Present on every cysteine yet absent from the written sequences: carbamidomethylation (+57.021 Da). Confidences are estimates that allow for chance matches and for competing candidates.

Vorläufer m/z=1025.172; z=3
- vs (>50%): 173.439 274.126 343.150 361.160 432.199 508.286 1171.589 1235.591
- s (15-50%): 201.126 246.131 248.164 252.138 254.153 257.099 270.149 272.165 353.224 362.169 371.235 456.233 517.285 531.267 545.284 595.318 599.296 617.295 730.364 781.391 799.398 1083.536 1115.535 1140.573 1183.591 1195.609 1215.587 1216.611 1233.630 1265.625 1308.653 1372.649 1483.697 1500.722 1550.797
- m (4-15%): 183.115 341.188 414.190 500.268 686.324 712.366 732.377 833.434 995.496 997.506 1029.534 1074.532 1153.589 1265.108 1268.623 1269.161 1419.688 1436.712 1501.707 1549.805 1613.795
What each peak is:
y2+	248.16
y4+	508.29
y5+	595.32
y6+	732.38
y7+	833.43
y11+	1235.59
y12+	1372.65
y13+	1500.72
y14+	1613.80
y20++	1115.54
b2+	274.13
b3+	361.16
b5+	545.28
b22++	1171.59
y10-CH4SO+	1074.53
y12-CH4SO+	1308.65
y13-CH4SO+	1436.71
y13-NH3+	1483.70
y14-CH4SO+	1549.81
y20-CH4SO++	1083.54
b3-H2O+	343.15
b4-H2O+	456.23
a2+	246.13
a5+	517.29
SL-H2O internal	183.12
SL internal	201.13
SLA-H2O internal	254.15
SLA internal	272.17
SLAV internal	371.24
CSLA internal	432.20
y14-CH4SO+ 13C	1550.80
Suggested sequence: LCSLAVSLGDTETLIQHPASM[Oxidation]THSPYTK
Match confidence: highly likely, 90%
Mods: oxidation on M21
Calculated monoisotopic mass: 3072.4896 Da
Bonds covered: 13 of 27
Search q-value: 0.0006
Protein: L-methionine gamma-lyase (FN1419, Q8RDT4)
Neutral mass: 3072.494 Da
Order not shown by the fragments: L1-C2, L4-A5, V6-L8, G9-L14, P18-M21, P25-Y26, T27-K28

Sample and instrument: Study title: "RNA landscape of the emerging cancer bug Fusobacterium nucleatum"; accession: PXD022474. Species of origin: Fusobacterium nucleatum subsp. nucleatum ATCC 23726. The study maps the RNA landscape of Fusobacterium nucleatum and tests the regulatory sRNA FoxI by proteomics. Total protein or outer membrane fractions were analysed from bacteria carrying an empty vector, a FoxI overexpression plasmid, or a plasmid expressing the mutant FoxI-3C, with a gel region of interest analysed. Experimental condition: strain: ATCC 23726. The peptides result from digestion with trypsin. Spectra were recorded on Orbitrap Fusion using HCD fragmentation.